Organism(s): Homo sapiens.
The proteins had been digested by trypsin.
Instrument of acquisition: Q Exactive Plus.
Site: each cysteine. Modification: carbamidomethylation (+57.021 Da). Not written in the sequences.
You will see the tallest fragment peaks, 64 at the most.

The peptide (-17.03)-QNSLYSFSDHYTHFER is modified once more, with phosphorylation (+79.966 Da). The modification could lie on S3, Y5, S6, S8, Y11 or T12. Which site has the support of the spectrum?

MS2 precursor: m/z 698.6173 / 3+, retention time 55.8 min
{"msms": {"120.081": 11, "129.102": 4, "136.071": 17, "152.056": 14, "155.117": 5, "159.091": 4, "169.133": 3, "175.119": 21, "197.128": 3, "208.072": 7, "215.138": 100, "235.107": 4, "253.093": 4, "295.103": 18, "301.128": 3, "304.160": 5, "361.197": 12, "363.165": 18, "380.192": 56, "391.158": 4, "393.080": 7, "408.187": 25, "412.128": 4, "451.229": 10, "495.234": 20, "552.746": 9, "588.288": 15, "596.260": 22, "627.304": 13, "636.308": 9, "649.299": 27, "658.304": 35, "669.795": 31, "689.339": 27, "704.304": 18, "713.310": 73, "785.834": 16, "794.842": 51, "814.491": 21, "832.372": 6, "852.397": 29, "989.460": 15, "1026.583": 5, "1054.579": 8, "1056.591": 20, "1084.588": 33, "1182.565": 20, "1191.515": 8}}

It is on S3, making the peptide (-17.03)-QNS(+79.97)LYSFSDHYTHFER. Placement on S3 fits b3 at 393.080 and y12^2 at 794.842; placement on Y5 does not. Evidence: b3 at 393.080, y11^2 at 713.310 and y12^2 at 794.842. Fits S3. Does not fit S6. The observation of y10^2 at 669.795, y11^2 at 713.310 and y12^2 at 794.842 is consistent with S3 and inconsistent with S8.

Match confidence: 0.99
Identified fragments:
713.310: y11^2
794.842: y12^2
669.795: y10^2
852.397: y6
689.339: y5
408.187: b4-H3PO4
596.260: y9^2
175.119: y1
495.234: y7^2
295.103: b3-H3PO4
704.304: y11-H2O^2
785.834: y12-H2O^2
588.288: y4
989.460: y7
120.081: immonium F
451.229: y3
552.746: y8^2
1191.515: y9
208.072: b2-H2O
393.080: b3
304.160: y2
235.107: int SF
253.093: int DH
301.128: int HY